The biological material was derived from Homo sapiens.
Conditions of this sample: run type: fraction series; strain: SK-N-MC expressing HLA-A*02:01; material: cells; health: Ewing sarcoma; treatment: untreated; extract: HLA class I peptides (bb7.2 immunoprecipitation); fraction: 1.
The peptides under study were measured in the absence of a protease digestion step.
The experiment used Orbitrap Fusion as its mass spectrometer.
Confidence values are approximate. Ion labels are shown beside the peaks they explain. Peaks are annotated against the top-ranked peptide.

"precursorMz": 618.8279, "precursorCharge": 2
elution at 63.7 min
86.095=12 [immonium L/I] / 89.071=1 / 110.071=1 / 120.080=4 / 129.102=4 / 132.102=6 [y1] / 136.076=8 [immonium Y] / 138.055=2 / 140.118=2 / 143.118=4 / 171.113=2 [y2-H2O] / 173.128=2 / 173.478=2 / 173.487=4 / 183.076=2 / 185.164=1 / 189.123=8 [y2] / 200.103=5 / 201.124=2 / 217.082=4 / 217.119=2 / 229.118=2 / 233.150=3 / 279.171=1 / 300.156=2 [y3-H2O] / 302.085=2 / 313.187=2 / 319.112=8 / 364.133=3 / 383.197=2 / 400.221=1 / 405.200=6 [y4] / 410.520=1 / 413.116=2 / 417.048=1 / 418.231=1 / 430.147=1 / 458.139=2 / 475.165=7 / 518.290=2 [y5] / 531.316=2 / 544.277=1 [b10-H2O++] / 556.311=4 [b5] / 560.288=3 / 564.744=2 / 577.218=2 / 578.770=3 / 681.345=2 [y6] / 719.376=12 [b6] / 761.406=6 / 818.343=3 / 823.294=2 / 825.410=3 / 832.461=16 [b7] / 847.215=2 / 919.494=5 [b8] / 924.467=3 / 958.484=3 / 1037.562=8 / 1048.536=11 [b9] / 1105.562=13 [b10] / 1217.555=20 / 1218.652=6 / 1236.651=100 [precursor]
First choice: KQADLYISEGL (99%)
PTMs: none
Calculated monoisotopic mass: 1235.6398 Da
Error: +1.2 ppm
Matched intensity: 58%
Bonds covered: 6 of 10
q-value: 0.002
Observed mass: 1235.641 Da